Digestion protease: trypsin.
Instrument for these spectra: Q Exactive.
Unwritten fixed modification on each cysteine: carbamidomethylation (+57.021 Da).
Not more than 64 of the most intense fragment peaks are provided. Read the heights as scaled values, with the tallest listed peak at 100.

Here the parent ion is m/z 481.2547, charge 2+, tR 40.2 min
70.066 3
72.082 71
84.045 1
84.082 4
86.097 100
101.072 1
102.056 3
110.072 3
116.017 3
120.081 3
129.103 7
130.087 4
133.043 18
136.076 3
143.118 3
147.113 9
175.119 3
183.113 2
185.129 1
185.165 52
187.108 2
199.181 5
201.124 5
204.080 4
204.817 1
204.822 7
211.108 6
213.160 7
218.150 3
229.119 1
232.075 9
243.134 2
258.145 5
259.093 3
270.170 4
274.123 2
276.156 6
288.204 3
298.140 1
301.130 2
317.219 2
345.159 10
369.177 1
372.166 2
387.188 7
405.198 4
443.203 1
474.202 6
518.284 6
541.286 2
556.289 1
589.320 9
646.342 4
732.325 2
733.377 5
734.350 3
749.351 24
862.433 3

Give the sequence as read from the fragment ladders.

Neutral precursor mass: 960.495 Da, from m/z 481.2547 at charge 2+.

y-ion series, C-terminus onward, starting at 19.018 (water plus a proton):
y1 147.113: +128.095 = K
y2 276.156: +129.043 = E
y3 405.198: +129.042 = E
y4 518.284: +113.086 = L/I
y5 589.320: +71.036 = A
y6 749.351: +160.031 = C(+57.02)
y7 862.433: +113.082 = L/I
Whole peptide (MH+) minus the last y ion: 99.07 = V

Matched peptide: VICALEEK. Calculated mass: 960.495 Da. These steps cannot tell L from I.

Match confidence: 99%
Fragment annotation: 147.113 y1+ | 276.156 y2+ | 405.198 y3+ | 518.284 y4+ | 589.320 y5+ | 749.351 y6+ | 862.433 y7+ | 213.160 b2+ | 129.103 y1-H2O+ | 130.087 y1-NH3+ | 258.145 y2-H2O+ | 387.188 y3-H2O+ | 732.325 y6-NH3+ | 185.165 a2+ | 185.129 AL internal | 204.080 CA-CO internal | 232.075 CA internal | 243.134 LE internal | 259.093 EE internal | 274.123 IC internal | 345.159 ICA internal | 474.202 CALE internal | 72.082 Imm-V | 84.045 Imm-E-H2O | 84.082 Imm-K-NH3 | 86.097 Imm-L/I | 102.056 Imm-E | 133.043 Imm-C(cam)